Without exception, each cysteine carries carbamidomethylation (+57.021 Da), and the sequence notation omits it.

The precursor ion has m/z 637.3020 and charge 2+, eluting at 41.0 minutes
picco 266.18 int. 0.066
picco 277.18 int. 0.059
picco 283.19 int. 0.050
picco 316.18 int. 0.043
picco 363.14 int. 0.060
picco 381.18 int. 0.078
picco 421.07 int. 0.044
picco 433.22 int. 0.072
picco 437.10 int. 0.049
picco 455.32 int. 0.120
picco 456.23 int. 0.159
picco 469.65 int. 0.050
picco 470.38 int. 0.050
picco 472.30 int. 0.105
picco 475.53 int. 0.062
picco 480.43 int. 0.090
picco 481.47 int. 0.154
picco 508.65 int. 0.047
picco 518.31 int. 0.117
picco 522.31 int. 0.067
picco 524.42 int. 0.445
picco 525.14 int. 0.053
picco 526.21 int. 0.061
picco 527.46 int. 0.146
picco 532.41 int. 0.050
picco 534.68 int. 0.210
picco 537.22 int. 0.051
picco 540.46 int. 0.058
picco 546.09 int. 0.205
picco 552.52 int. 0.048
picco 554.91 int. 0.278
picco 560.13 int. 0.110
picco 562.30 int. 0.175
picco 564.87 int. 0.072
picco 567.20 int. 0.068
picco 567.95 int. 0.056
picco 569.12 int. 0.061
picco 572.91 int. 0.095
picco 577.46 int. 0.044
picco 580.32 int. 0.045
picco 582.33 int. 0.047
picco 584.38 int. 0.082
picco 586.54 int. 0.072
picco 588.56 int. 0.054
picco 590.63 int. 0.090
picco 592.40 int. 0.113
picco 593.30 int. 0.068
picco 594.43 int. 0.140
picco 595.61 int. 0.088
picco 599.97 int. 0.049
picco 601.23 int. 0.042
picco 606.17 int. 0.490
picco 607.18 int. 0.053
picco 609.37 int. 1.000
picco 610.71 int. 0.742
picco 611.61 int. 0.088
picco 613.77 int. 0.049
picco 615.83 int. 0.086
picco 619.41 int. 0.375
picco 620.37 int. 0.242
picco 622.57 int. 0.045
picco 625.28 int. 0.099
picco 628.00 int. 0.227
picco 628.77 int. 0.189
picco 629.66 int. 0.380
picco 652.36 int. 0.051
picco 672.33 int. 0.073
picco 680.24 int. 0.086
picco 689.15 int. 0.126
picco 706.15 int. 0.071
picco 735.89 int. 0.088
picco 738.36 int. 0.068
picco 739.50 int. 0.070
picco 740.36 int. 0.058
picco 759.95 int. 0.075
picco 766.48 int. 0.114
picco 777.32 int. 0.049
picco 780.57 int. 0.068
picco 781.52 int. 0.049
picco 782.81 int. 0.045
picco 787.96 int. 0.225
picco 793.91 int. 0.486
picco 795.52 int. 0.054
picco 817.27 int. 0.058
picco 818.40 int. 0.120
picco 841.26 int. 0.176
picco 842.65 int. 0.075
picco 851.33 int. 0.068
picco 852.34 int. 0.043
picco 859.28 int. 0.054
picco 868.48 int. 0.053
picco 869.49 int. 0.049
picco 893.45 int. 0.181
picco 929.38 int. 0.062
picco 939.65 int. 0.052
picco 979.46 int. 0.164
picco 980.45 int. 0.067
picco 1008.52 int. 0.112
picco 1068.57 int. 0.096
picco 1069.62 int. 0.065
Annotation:
  480.43 y4
  594.43 y5
  893.45 y7
  1008.52 y8
  266.18 b2
  381.18 b3
  567.20 b4
  680.24 b5
  851.33 b7
  979.46 b8
  554.91 b9++
  277.18 y2-H2O
  363.14 b3-H2O
  777.32 b6-NH3
  852.34 b7 13C
  980.45 b8 13C
Ranked matches:
  HQDWLNGKEF [0.98]
Calculated mass: 1272.5887 Da
Neutral mass: 1272.589 Da
Cleavage: one end was not made by the enzyme
Order taken from the database: H1-Q2

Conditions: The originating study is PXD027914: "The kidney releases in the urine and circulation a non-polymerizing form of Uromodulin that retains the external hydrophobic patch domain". The sample originates from Homo sapiens. Protein cleavage by chymotrypsin. The fragmentation method was CID. Expect fragment mass errors of up to 0.5 m/z.